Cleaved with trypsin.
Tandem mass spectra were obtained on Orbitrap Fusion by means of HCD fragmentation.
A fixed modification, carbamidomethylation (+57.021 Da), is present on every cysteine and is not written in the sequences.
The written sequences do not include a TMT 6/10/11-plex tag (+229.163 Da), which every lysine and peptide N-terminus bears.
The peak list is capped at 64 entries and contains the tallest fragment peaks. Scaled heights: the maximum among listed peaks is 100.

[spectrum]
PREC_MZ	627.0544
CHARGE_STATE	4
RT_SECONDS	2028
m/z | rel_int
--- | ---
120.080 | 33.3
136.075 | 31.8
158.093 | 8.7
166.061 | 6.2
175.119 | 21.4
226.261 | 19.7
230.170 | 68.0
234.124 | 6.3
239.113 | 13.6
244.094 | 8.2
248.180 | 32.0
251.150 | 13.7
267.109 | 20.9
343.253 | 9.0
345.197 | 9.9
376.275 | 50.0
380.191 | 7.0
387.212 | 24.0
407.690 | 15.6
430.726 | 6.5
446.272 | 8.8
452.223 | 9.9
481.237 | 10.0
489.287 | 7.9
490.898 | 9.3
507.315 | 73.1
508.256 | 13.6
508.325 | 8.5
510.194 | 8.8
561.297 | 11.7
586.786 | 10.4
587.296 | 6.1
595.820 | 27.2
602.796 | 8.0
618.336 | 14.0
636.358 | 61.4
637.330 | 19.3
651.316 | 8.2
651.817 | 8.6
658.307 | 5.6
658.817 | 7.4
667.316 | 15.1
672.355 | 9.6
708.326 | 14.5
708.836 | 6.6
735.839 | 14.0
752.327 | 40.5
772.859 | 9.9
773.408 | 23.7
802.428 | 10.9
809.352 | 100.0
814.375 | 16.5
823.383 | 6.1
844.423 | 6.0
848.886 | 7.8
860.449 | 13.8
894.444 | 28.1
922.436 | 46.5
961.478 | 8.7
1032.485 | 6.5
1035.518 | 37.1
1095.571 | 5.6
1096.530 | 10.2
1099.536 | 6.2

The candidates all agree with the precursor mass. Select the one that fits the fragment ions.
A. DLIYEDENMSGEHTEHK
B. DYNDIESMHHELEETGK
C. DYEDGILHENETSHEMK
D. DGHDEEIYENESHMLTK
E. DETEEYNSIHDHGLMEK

C. Ion matches (b and y): 2 for A, 3 for B, 22 for C, 2 for D and 3 for E.

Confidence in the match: confident, 99%
Explained peaks: 136.075 -> imm(Y) | 230.170 -> cleaved tag | 239.113 -> internal-HE-CO | 244.094 -> internal-EN | 251.150 -> internal-LH | 267.109 -> internal-HE | 345.197 -> b1 | 376.275 -> y1 | 380.191 -> internal-LHE | 387.212 -> y4++ | 430.726 -> y5++ | 490.898 -> y10+++ | 507.315 -> y2 | 508.256 -> b2 | 510.194 -> internal-HENE | 586.786 -> b8++ | 602.796 -> y8++ | 636.358 -> y3 | 651.316 -> b9++ | 651.817 -> b9++ M+1 | 658.307 -> y9-H2O++ | 667.316 -> y9++ | 708.326 -> b10++ | 735.839 -> y10++ | 752.327 -> b4 | 772.859 -> b11++ | 773.408 -> y4 | 809.352 -> b5 | 814.375 -> b12-H2O++ | 823.383 -> b12++ | 860.449 -> y5 | 894.444 -> a6 | 922.436 -> b6 | 1035.518 -> b7